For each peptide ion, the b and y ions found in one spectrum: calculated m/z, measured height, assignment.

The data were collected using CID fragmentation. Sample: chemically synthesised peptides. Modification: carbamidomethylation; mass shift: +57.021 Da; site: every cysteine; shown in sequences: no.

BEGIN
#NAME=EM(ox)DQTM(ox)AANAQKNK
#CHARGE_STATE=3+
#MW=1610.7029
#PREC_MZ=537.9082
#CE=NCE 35
|M/Z|relative abundance|ion|
|---:|---:|---:|
|195.129|89|y3^2|
|259.158|240|y4^2|
|261.156|10|y2|
|277.085|5|b2|
|294.677|11|y5^2|
|351.698|71|y6^2|
|387.217|61|y7^2|
|389.251|22|y3|
|392.112|9|b3|
|422.735|182|y8^2|
|496.253|205|y9^2|
|517.309|402|y4|
|520.171|170|b4|
|546.777|364|y10^2|
|588.346|7|y5|
|610.806|184|y11^2|
|668.320|999|y12^2|
|702.389|17|y6|
|733.306|23|b13^2|
|741.837|19|y13^2|
|768.254|2|b6|
|773.426|3|y7|
|839.291|2|b7|
|844.464|5|y8|
|910.328|3|b8|
|1095.408|1|b10|
END

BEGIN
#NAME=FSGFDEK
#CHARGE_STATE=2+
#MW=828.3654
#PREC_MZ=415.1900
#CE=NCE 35
|M/Z|relative abundance|ion|
|---:|---:|---:|
|147.113|7|y1|
|235.108|367|b2|
|276.155|314|y2|
|292.129|13|b3|
|298.140|1|y5^2|
|341.656|5|y6^2|
|391.182|27|y3|
|439.198|11|b4|
|538.251|36|y4|
|554.225|333|b5|
|595.272|999|y5|
|682.304|295|y6|
|683.267|57|b6|
END

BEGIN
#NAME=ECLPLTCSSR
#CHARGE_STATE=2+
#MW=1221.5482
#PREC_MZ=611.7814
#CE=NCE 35
|M/Z|relative abundance|ion|
|---:|---:|---:|
|175.119|14|y1|
|262.151|43|y2|
|290.081|58|b2|
|349.183|96|y3|
|362.176|2|y6^2|
|403.165|97|b3|
|410.703|377|y7^2|
|467.245|95|y8^2|
|500.217|9|b4|
|509.214|195|y4|
|547.260|41|y9^2|
|610.261|3|y5|
|714.349|18|b6|
|723.345|52|y6|
|820.398|999|y7|
|874.380|7|b7|
|933.482|114|y8|
|961.412|4|b8|
|1048.444|5|b9|
|1093.513|4|y9|
END

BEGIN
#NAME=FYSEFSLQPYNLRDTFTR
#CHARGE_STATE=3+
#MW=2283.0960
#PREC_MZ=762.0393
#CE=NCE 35
|M/Z|relative abundance|ion|
|---:|---:|---:|
|276.167|4|y2|
|311.139|175|b2|
|320.158|1|y5^2|
|398.171|72|b3|
|398.209|72|y6^2|
|423.235|2|y3|
|454.751|19|y7^2|
|524.283|70|y4|
|527.214|53|b4|
|593.304|20|y9^2|
|639.310|18|y5|
|641.831|673|y10^2|
|674.282|81|b5|
|705.860|751|y11^2|
|795.411|2|y6|
|805.918|999|y13^2|
|823.404|3|b13^2|
|874.398|66|b7|
|879.452|922|y14^2|
|880.918|369|b14^2|
|908.495|4|y7|
|931.441|3|b15^2|
|943.973|400|y15^2|
|1002.457|140|b8|
|1022.538|3|y8|
|1055.500|3|b17^2|
|1069.021|84|y17^2|
|1099.510|4|b9|
|1185.601|1|y9|
|1262.573|6|b10|
|1282.654|6|y10|
|1410.712|1|y11|
|1489.700|1|b12|
END

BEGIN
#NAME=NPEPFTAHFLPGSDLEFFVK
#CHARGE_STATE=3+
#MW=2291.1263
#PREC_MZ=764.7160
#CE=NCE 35
|M/Z|relative abundance|ion|
|---:|---:|---:|
|246.181|11|y2|
|335.184|2|y5^2|
|341.146|173|b3|
|393.250|17|y3|
|447.709|142|b8^2|
|449.239|12|y7^2|
|492.755|5|y8^2|
|521.243|312|b9^2|
|521.266|312|y9^2|
|540.318|51|y4|
|569.793|903|y10^2|
|577.785|372|b10^2|
|585.267|12|b5|
|626.311|83|b11^2|
|626.335|83|y11^2|
|654.822|12|b12^2|
|669.361|66|y5|
|698.338|21|b13^2|
|699.869|12|y12^2|
|755.852|26|b14^2|
|757.352|5|b7|
|782.445|74|y6|
|803.917|24|y14^2|
|812.394|52|b15^2|
|854.441|38|y15^2|
|876.915|15|b16^2|
|894.410|52|b8|
|897.472|45|y7|
|950.449|19|b17^2|
|984.504|43|y8|
|1023.983|58|b18^2|
|1041.023|105|y18^2|
|1041.479|173|b9|
|1041.525|173|y9|
|1073.518|22|b19^2|
|1089.549|21|y19^2|
|1138.578|999|y10|
|1154.563|189|b10|
|1251.616|89|b11|
|1251.662|89|y11|
|1398.730|24|y12|
|1535.789|1|y13|
|1623.780|1|b15|
|1707.874|1|y15|
END

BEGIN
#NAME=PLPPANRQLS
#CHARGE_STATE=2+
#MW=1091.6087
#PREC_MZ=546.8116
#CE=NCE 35
|M/Z|relative abundance|ion|
|---:|---:|---:|
|211.144|21|b2|
|219.134|1|y2|
|308.197|4|b3|
|309.172|2|y5^2|
|347.193|1|y3|
|373.719|1|b7^2|
|393.217|3|y7^2|
|405.250|1|b4|
|437.748|4|b8^2|
|441.743|999|y8^2|
|476.287|1|b5|
|494.290|52|b9^2|
|498.285|4|y9^2|
|503.294|4|y4|
|617.337|1|y5|
|688.374|3|y6|
|746.431|1|b7|
|785.426|24|y7|
|874.489|3|b8|
|882.479|86|y8|
|987.573|3|b9|
|995.563|1|y9|
END

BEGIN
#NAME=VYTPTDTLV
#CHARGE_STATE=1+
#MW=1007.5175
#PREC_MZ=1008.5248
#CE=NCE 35
|M/Z|relative abundance|ion|
|---:|---:|---:|
|332.218|2|y3|
|364.187|17|b3|
|447.245|12|y4|
|461.239|10|b4|
|548.293|24|y5|
|562.287|26|b5|
|645.345|802|y6|
|677.314|84|b6|
|746.393|428|y7|
|778.362|235|b7|
|891.446|999|b8|
|909.456|84|y8|
END

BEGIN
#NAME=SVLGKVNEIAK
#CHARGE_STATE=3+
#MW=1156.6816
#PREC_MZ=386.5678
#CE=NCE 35
|M/Z|relative abundance|ion|
|---:|---:|---:|
|147.113|2|y1|
|166.121|1|y3^2|
|187.108|130|b2|
|218.150|1|y2|
|243.158|1|b5^2|
|292.692|1|b6^2|
|300.192|13|b3|
|331.234|3|y3|
|337.198|2|y6^2|
|349.713|1|b7^2|
|401.245|4|y7^2|
|414.235|1|b8^2|
|429.756|124|y8^2|
|460.277|1|y4|
|470.777|1|b9^2|
|485.308|2|b5|
|486.298|999|y9^2|
|506.295|2|b10^2|
|535.832|6|y10^2|
|574.320|1|y5|
|584.377|1|b6|
|673.388|3|y6|
|801.483|1|y7|
|827.462|1|b8|
|858.504|1|y8|
END

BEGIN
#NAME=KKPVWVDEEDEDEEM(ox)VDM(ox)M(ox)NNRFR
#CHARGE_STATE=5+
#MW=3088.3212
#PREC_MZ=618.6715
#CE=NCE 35
|M/Z|relative abundance|ion|
|---:|---:|---:|
|175.119|5|y1|
|198.115|1|y4^3|
|227.163|20|b4^2|
|236.130|2|y5^3|
|246.827|7|b6^3|
|257.197|9|b2|
|285.141|3|y6^3|
|285.169|3|b7^3|
|320.202|15|b5^2|
|322.187|11|y2|
|328.183|6|b8^3|
|334.153|9|y7^3|
|353.691|12|y5^2|
|354.250|6|b3|
|369.737|103|b6^2|
|371.198|27|b9^3|
|372.496|19|y8^3|
|405.518|74|y9^3|
|409.540|16|b10^3|
|427.208|89|y6^2|
|427.250|89|b7^2|
|453.318|44|b4|
|478.288|11|y3|
|490.896|15|b12^3|
|491.771|179|b8^2|
|500.726|79|y7^2|
|533.911|94|b13^3|
|540.559|40|y12^3|
|556.293|176|b9^2|
|558.240|557|y8^2|
|576.925|65|b14^3|
|578.901|79|y13^3|
|592.331|83|y4|
|607.774|523|y9^2|
|625.937|117|b15^3|
|639.398|39|b5|
|658.959|106|b16^3|
|660.257|65|y15^3|
|678.328|504|b11^2|
|681.292|999|y10^2|
|697.302|40|b17^3|
|703.272|31|y16^3|
|735.841|625|b12^2|
|738.466|47|b6|
|745.813|394|y11^2|
|746.286|394|y17^3|
|746.314|394|b18^3|
|784.628|97|y18^3|
|795.325|199|b19^3|
|800.362|790|b13^2|
|810.334|95|y12^2|
|833.340|19|b20^3|
|853.410|21|y6|
|853.493|21|b7|
|864.884|332|b14^2|
|867.848|46|y13^2|
|879.677|15|y20^3|
|923.388|11|b22^3|
|932.369|14|y14^2|
|938.401|321|b15^2|
|972.410|7|b23^3|
|982.536|7|b8|
|987.749|5|y23^3|
|989.882|9|y15^2|
|1000.445|6|y7|
|1045.449|10|b17^2|
|1054.404|23|y16^2|
|1111.578|2|b9|
|1115.472|1|y8|
|1176.438|1|y18^2|
|1192.484|1|b19^2|
|1214.541|1|y9|
|1225.973|1|y19^2|
|1226.605|1|b10|
|1249.506|2|b20^2|
|1355.648|1|b11|
|1361.576|1|y10|
|1368.547|1|y21^2|
|1470.675|1|b12|
|1490.619|1|y11|
END

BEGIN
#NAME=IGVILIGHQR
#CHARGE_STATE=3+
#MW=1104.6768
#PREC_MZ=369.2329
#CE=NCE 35
|M/Z|relative abundance|ion|
|---:|---:|---:|
|171.113|80|b2|
|175.119|15|y1|
|220.622|7|y3^2|
|249.133|16|y4^2|
|270.181|46|b3|
|303.178|16|y2|
|305.675|35|y5^2|
|362.217|127|y6^2|
|383.265|21|b4|
|418.759|250|y7^2|
|440.236|16|y3|
|466.290|5|b9^2|
|468.293|556|y8^2|
|496.804|999|y9^2|
|497.258|615|y4|
|609.433|4|b6|
|610.342|21|y5|
|666.455|1|b7|
|723.426|10|y6|
|836.510|1|y7|
END